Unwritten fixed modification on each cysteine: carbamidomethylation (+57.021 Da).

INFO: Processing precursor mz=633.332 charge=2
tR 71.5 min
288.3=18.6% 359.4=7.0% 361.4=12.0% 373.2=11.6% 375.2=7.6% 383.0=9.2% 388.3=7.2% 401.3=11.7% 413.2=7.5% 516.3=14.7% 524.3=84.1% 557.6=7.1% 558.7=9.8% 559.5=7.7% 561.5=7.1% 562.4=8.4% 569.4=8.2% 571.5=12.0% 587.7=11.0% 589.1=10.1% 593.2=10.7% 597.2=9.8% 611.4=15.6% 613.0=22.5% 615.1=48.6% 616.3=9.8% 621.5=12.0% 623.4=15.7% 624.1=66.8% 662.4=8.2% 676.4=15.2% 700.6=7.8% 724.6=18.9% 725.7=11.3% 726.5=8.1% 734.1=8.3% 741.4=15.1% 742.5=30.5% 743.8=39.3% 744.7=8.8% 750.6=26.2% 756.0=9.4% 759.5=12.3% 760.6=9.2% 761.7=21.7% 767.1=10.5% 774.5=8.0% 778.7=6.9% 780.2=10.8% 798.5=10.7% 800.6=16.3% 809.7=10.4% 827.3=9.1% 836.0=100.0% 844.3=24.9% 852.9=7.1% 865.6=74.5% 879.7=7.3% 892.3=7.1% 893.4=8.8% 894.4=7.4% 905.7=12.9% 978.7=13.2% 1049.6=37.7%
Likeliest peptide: SQ[+0.9840]AIDLLYWR (probable, 95%)
Modifications: deamidation on Q2
Elemental formula: C59H88N14O17
Theoretical neutral mass: 1264.6452 Da
Matched intensity: 40%
Backbone bonds with an ion: 6 of 9
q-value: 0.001
Protein match: Reticulon (Rtn1, A3QM89)
Residues: 64-73
Marked peaks: 361.4 [y2], 524.3 [y3], 750.6 [y5], 865.6 [y6], 978.7 [y7], 1049.6 [y8], 288.3 [b3], 401.3 [b4], 516.3 [b5], 742.5 [b7], 905.7 [b8], 611.4 [b6-H2O], 724.6 [b7-H2O], 624.1 [prec-H2O++], 725.7 [b7-H2O M+1]

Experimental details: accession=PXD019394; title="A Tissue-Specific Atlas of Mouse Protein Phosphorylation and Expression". The biological material was derived from Mus musculus. Experimental condition: run type: fraction series; material: brain; extract: whole proteome, in-gel tryptic digest; fraction: 11. Digestion protease: trypsin. Instrument and fragmentation method: LTQ Orbitrap, CID. Fragment masses are of low resolution, good to about 0.5 m/z.